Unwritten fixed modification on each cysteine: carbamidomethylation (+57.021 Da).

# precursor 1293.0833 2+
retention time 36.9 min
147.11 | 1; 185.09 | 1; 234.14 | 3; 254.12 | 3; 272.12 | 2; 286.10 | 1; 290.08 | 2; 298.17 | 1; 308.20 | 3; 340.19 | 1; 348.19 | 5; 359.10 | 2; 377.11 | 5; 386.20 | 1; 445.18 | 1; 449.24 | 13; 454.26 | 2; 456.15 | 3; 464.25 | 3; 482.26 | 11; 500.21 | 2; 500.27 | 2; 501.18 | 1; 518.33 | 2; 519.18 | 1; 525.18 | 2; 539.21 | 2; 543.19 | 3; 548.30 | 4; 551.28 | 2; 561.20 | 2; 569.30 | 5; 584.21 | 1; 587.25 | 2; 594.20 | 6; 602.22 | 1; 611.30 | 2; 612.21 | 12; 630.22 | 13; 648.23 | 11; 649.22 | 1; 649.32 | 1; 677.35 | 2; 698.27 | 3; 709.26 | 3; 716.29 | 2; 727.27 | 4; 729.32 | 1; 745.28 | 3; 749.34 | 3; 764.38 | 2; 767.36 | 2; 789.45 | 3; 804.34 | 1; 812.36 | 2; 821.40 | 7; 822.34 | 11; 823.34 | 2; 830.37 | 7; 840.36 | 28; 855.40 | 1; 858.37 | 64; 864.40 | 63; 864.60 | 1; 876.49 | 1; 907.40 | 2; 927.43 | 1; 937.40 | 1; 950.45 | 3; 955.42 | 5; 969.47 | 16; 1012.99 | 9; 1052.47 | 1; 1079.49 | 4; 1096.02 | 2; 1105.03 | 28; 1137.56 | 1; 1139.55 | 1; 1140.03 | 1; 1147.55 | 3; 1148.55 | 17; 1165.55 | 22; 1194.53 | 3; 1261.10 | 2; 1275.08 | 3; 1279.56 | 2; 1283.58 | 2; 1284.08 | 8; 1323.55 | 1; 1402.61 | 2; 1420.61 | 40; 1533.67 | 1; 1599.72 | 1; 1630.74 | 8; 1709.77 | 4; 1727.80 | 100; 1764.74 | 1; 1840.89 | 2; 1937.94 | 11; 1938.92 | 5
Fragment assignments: {"y1 +K": 147.11, "y2 +S": 234.14, "y3 +N": 348.19, "y4 +T": 449.24, "y5 +V": 548.30, "y6 +E": 677.35, "y7 +S": 764.38, "y8 +G": 821.40, "y9 +E": 950.45, "y10 +E": 1079.49, "y12 +ED": 1323.55, "y13 +P": 1420.61, "y15 +PL": 1630.74, "y16 +P": 1727.80, "y16^2": 864.40, "y17 +L": 1840.89, "y18 +P": 1937.94, "y18^2": 969.47, "y19^2 +S": 1012.99, "y21^2 +PS": 1105.03, "y22^2 +S": 1148.55, "b2 +EC": 290.08, "b3 +S": 377.11, "b5 +PS": 561.20, "b6 +S": 648.23, "b7 +P": 745.28, "b8 +L": 858.37, "b9 +P": 955.42, "b10 +P": 1052.47, "b11 +L": 1165.55, "y13-H2O": 1402.61, "y16-H2O": 1709.77, "y16-H2O^2": 855.40, "y21-H2O^2": 1096.02, "y22-H2O^2": 1139.55, "y22-NH3^2": 1140.03, "b3-H2O": 359.10, "b4-H2O": 456.15, "b5-H2O": 543.19, "b6-H2O": 630.22, "b7-H2O": 727.27, "b8-H2O": 840.36, "b11-H2O": 1147.55, "a8": 830.37, "a11": 1137.56, "prec-H2O^2": 1284.08, "internal SP": 185.09, "internal SPS-H2O": 254.12, "internal SPS": 272.12, "internal SPL": 298.17, "internal PLP": 308.20, "internal LPE": 340.19, "internal PSSPL": 482.26, "internal PLPPL": 518.33, "internal PPLPED": 649.32}
Possible sequences:
1. ECSPSSPLPPLPEDEEGSEVTNSK [confident, 99%]
Molecular formula: C107H169N27O45S; Error: +1.3 ppm; Bonds covered: 20 of 23; Residues the ladder does not order: E1-C2, P4-S5, E13-D14

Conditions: Conditions of this sample: run type: standard. Fragmented by HCD. Material: synthetic peptides.